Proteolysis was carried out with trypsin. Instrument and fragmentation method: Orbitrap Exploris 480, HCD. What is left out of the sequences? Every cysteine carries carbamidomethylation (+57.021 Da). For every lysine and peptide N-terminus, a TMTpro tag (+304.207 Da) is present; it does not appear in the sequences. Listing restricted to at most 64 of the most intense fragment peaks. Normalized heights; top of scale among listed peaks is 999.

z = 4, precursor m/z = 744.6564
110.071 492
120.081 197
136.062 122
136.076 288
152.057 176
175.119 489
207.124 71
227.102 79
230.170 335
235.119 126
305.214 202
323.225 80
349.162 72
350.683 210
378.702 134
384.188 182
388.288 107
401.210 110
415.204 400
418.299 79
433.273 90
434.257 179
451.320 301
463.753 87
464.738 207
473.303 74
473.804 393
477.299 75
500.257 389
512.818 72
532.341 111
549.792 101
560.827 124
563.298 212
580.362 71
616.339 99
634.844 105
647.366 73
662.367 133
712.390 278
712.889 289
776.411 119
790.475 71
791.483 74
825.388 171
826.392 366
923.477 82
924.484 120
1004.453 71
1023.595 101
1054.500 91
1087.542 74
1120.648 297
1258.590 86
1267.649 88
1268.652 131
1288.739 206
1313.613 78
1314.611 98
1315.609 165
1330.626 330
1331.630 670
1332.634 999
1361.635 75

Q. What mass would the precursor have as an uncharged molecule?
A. Evaluating 4 × (m/z − 1.00728) gives 2974.596 Da.

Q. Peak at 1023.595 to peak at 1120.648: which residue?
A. With a residue mass of 97.053, proline (P) matches the gap of 97.053.

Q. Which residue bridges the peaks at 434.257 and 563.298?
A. Between the peaks lies a gap of 129.041, matching glutamate (E), for which the residue mass is 129.043.

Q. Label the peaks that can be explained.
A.
175.119	y1
1023.595	y9
1120.648	y10
560.827	y10^2
1288.739	y12
434.257	b1
563.298	b2
350.683	b3^2
415.204	b4^2
464.738	b5^2
500.257	b6^2
549.792	b7^2
634.844	b9^2
349.162	int. PHN
110.071	immonium H
305.214	tag ion

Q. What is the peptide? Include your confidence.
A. EEHEVAVLGAPHNPAPPTSTVIHIR
Posterior probability: 0.99
Another precursor seems to contribute: EIDNFYPER (2+, m/z 743.88): b3 662.367, b4 776.411, y6 825.388, b5 923.477